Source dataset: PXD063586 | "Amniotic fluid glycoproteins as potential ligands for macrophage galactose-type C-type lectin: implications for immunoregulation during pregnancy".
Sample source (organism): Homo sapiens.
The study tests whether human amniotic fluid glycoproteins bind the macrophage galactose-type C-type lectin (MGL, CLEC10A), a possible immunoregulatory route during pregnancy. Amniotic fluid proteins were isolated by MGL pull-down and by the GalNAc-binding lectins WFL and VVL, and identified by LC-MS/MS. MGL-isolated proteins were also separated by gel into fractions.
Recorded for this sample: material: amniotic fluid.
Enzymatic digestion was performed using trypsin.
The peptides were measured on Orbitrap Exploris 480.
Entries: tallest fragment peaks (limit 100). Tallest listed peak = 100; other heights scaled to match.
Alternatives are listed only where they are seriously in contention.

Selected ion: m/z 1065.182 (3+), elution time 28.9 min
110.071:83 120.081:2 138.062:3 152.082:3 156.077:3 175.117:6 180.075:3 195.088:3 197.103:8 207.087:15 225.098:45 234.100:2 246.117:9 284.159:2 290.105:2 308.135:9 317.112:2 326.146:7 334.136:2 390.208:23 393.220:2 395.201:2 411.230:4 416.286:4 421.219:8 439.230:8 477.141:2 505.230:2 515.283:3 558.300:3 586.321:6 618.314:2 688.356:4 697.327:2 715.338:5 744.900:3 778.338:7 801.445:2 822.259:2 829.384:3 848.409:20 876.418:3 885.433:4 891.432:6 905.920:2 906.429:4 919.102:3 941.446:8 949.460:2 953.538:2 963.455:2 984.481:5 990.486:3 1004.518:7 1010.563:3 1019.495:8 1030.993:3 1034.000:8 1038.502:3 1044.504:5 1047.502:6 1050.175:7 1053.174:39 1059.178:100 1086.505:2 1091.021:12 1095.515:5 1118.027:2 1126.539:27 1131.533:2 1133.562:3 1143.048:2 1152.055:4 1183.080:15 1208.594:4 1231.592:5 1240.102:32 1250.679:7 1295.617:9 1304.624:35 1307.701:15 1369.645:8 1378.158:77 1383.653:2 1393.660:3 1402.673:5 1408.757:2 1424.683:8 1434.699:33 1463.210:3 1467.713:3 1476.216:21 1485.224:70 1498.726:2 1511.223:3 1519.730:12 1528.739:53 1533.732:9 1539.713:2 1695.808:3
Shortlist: {"HSTIFENLANK(cam)ADRDQYELLC(cam)LDNTR": "very likely"}
Modified residues: carbamidomethylation on K11 and carbamidomethylation on C21 | Elemental formula: C135H213N41O47S | Explained intensity: 80% | From protein: Serotransferrin (TF, P02787) | Precursor neutral mass: 3192.524 Da
Fragment ions: 110.071 = imm. H | 120.081 = imm. F | 175.117 = y1 | 197.103 = a2 | 207.087 = b2-H2O | 225.098 = b2 | 308.135 = b3-H2O | 326.146 = b3 | 390.208 = y3 | 421.219 = b4-H2O | 439.230 = b4 | 618.314 = y5 | 697.327 = b6-H2O | 715.338 = b6 | 829.384 = b7 | 848.409 = y13++ | 876.418 = b15-H2O++ | 885.433 = b15++ | 891.432 = y7 | 905.920 = y14++ | 906.429 = y14++ iso1 | 941.446 = y15++ | 949.460 = b16++ | 990.486 = y24+++ | 1004.518 = y8 | 1019.495 = y25+++ | 1030.993 = b17++ | 1034.000 = y16++ | 1059.178 = p-H2O+++ | 1086.505 = b18-H2O++ | 1091.021 = y17++ | 1095.515 = b18++ | 1118.027 = y18-NH3++ | 1126.539 = y18++ | 1133.562 = y9 | 1143.048 = b19-H2O++ | 1152.055 = b19++ | 1183.080 = y19++ | 1208.594 = b20++ | 1231.592 = y20-NH3++ | 1240.102 = y20++ | 1304.624 = y21++ | 1369.645 = y22-NH3++ | 1378.158 = y22++ | 1393.660 = b23-H2O++ | 1402.673 = b23++ | 1424.683 = y11 | 1434.699 = y23++ | 1476.216 = y24-H2O++ | 1485.224 = y24++ | 1498.726 = b13 | 1519.730 = y25-H2O++ | 1528.739 = y25++ | 1539.713 = y12 | 1695.808 = y13